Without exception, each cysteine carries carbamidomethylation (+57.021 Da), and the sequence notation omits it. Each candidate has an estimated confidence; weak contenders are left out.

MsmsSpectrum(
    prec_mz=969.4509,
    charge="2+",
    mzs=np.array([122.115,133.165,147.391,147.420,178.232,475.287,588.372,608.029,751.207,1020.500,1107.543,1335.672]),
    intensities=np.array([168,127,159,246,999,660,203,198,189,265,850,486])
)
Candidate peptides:
1) AGGSSNEDLSDSTEISIQK	90%
Molecular formula: C77H128N22O36 | Theoretical neutral mass: 1936.8862 Da | Explained intensity: 54% | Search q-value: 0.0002 | Neutral mass: 1936.887 Da | Order not shown by the fragments: A1-E7, D8-L9, D11-E14, S16-K19
Fragment assignments: 1107.54 (y10), 475.29 (y4), 1335.67 (y12), 1020.50 (y9), 588.37 (y5)

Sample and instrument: Species listed for the study: Spodoptera frugiperda and Trichoplusia ni. Sample conditions: strain: High Five; material: cells; extract: tryptic peptides, high pH reversed-phase prefractionated; method: MaxQuant Andromeda peak list, HCD FTMS. The protease here was trypsin. Fragments with a clear isotope pattern were recalculated as singly charged ions.